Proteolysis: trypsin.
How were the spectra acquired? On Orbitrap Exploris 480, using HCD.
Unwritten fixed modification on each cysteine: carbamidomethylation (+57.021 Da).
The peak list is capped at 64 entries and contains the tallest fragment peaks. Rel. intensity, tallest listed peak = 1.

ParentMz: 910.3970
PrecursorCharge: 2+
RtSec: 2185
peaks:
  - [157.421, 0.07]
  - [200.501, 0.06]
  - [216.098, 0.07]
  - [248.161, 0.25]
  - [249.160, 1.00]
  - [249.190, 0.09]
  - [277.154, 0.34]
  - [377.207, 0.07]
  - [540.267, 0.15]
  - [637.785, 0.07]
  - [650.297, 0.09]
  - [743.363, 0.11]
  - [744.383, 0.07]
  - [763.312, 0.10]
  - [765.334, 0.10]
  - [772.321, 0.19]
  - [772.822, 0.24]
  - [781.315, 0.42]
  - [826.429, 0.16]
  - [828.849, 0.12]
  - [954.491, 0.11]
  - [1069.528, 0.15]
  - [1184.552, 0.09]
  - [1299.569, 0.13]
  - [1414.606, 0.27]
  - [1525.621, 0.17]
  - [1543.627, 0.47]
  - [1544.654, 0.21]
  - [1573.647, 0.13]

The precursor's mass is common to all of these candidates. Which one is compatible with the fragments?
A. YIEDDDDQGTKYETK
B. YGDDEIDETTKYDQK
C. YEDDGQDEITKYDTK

Best fit: A
b and y ion matches: 13 for A, 0 for B and 1 for C.

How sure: near certain, 99%
Peak assignments:
* 248.161 = y2
* 377.207 = y3
* 540.267 = y4
* 826.429 = y7
* 954.491 = y8
* 1069.528 = y9
* 1184.552 = y10
* 1299.569 = y11
* 650.297 = y11++
* 1414.606 = y12
* 1543.627 = y13
* 772.321 = y13++
* 277.154 = b2
* 1525.621 = y13-H2O
* 763.312 = y13-H2O++
* 249.160 = a2
* 772.822 = y13++ M+1